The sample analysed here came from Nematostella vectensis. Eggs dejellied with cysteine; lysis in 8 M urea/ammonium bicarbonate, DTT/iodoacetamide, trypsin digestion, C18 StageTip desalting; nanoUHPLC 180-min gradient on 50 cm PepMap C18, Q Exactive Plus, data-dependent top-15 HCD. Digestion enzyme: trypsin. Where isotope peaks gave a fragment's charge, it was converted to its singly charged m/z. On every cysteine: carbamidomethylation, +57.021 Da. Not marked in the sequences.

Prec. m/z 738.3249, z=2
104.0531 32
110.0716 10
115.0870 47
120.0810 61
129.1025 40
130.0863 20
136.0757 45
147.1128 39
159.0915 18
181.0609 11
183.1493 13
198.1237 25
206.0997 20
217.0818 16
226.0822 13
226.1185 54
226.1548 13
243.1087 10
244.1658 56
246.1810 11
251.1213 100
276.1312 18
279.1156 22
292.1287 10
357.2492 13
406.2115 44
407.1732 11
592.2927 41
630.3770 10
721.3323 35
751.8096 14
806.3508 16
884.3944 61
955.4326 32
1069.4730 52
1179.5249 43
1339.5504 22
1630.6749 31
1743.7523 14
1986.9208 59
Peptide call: MFQNAYEWCVK
How sure: 0.99
Formula: C67H94N16O18S2; Calculated mass: 1474.6373 Da; Mass error: -1.4 ppm; Backbone bonds with an ion: 9 of 10; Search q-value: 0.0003; Neutral mass: 1474.635 Da; Stretches of unproven order: M1-F2
Fragment ions:
104.0531: imm(M)
120.0810: imm(F)
129.1025: y1-H2O+
130.0863: y1-NH3+
136.0757: imm(Y)
147.1128: y1+
159.0915: imm(W)
243.1087: internal-QN
246.1810: y2+
251.1213: a2+
276.1312: internal-FQ
279.1156: b2+
406.2115: y3+
407.1732: b3+
592.2927: y4+
721.3323: y5+
884.3944: y6+
955.4326: y7+
1069.4730: y8+
1179.5249: y9-H2O+